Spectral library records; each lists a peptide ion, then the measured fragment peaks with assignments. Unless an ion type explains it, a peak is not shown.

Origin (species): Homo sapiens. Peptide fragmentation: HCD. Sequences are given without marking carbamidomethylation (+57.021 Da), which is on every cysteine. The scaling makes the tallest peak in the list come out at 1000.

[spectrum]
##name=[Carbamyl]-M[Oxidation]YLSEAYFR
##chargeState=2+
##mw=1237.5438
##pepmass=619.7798
86.097[734] immonium L/I
112.088[46] immonium R-NH3
120.081[154] immonium F
136.076[137] immonium Y
158.093[38] y1-NH3
163.054[146] a1
175.119[466] y1
191.048[1000] b1
217.082[34] int. SE
235.109[32] int. AY
288.119[55] int. SEA
305.160[123] y2-NH3
322.186[105] y2
354.113[214] b2
485.250[53] y3
556.288[254] y4
685.322[186] y5
772.360[745] y6
885.440[146] y7
1048.506[296] y8
P(correct): 0.99